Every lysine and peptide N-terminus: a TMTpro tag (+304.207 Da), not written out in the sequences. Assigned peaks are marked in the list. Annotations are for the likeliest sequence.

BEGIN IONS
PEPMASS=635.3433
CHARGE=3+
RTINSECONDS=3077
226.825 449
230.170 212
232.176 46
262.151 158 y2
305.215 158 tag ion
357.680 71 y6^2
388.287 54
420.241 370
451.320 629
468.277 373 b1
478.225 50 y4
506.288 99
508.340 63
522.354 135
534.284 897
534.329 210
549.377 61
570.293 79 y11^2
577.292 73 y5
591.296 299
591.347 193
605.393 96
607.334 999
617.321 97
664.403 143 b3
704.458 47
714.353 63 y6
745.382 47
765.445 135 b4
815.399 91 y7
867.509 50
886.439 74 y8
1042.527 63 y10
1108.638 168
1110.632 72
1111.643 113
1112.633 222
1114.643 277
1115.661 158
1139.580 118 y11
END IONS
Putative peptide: YPVTPGVATHVTDSR
Certainty: 0.99
Molecular formula: C78[13C]7H135N21[15N]2O26
Matched intensity: 21%
Backbone bonds with an ion: 10 of 14
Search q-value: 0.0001
Residues whose order the peaks leave open: P2-V3, G6-V7, T12-D13, S14-R15

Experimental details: The peptides come from proteins digested with trypsin. Analysis was carried out on Orbitrap Fusion Lumos.